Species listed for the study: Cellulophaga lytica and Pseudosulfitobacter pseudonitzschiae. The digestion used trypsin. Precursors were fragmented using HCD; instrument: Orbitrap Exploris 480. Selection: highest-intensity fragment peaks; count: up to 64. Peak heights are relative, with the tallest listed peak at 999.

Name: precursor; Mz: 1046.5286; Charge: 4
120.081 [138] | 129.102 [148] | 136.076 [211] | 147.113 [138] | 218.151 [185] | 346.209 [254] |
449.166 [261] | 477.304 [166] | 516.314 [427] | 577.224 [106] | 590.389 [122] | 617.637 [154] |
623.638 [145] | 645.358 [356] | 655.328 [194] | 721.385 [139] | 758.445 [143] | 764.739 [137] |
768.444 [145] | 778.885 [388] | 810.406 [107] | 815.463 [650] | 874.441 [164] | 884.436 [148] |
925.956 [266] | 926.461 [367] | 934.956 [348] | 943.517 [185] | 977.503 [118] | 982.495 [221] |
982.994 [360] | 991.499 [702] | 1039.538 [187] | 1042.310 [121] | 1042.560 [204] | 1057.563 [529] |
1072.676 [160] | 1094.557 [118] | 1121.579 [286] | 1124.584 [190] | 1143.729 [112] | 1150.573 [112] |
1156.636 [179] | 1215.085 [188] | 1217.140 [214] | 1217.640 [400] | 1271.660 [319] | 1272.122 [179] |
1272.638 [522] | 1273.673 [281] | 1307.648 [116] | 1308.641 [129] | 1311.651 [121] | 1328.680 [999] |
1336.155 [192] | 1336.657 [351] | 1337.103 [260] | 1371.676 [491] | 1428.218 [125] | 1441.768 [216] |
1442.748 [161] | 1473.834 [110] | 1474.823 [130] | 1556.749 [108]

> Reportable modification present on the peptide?
None to report.

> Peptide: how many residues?
Peptide length = 39 residues.

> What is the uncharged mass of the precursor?
First m/z − 1.00728, then × 4: 4182.085 Da.

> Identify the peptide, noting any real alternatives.
* ILRDNFDHIFGNNPNTLIFGEDAGAIGDVNQGLEGLQAK (99%)

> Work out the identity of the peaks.
ion	m/z
y1	147.113
y2	218.151
y3	346.209
y5	516.314
y6	645.358
y7	758.445
y8	815.463
y9	943.517
y10	1057.563
y11	1156.636
y14	1441.768
y14 2+	721.385
b7	874.441
b9	1124.584
b10	1271.660
b11	1328.680
b13	1556.749
b13 2+	778.885
b15 2+	884.436
b16 2+	934.956
b16 3+	623.638
b17 2+	991.499
b19 2+	1121.579
b22 2+	1272.122
b23 2+	1307.648
b24 2+	1336.155
b25 2+	1371.676
b26 2+	1428.218
y1-H2O	129.102
b11-NH3	1311.651
b16-H2O 2+	925.956
b17-H2O 2+	982.495
b17-NH3 2+	982.994
internal FGED	449.166
immonium F	120.081
b16-H2O 2+ M+1	926.461
b24 2+ M+1	1336.657

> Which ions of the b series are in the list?
b7, b9, b10, b11, b13, b15, b16, b17, b19, b22, b23, b24, b25 and b26.

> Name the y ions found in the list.
y1, y2, y3, y5, y6, y7, y8, y9, y10, y11 and y14.